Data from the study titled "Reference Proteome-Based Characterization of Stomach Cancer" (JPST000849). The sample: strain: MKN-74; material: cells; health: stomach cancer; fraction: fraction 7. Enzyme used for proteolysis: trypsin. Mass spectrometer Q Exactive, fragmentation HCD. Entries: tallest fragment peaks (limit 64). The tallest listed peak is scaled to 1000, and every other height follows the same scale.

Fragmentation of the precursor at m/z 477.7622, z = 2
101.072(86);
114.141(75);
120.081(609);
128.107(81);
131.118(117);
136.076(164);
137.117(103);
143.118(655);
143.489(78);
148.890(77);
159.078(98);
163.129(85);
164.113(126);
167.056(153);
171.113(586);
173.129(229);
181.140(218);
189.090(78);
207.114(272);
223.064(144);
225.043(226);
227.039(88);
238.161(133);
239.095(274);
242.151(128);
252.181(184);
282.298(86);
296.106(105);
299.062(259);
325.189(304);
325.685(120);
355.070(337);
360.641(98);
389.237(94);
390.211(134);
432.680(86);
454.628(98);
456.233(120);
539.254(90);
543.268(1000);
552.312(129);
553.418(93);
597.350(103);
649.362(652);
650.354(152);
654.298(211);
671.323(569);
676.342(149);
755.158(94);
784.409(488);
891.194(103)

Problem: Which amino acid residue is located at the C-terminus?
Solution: Arginine, i.e. R.

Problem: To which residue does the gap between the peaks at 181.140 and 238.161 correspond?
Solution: Gap of 57.021 observed, consistent with residue mass 57.021 for glycine (G).

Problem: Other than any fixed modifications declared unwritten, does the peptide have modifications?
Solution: Yes. The peptide carries the following: a heavy SILAC label on R9.

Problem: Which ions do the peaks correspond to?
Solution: y_1 +R[+6.0201] (181.14), y_2 +G (238.16), y_3 +S (325.19), y_4 +M (456.23), y_5 +S (543.27), y_6 +Q (671.32), y_7 +L (784.41), b_2 +AV (171.11), y_1-H2O (163.13), y_1-NH3 (164.11), y_6-NH3 (654.30), a_2 (143.12), internal LQ (242.15), Q immonium (101.07)

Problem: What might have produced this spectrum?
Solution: AVLQSMSGR[+6.0201]
Estimated confidence: very strong, 99%
Close rivals: none in contention

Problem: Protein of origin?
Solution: Chromodomain-helicase-DNA-binding protein 7 (CHD7, Q9P2D1), residues 1437 to 1445; it is shared, with other genes numbering 2.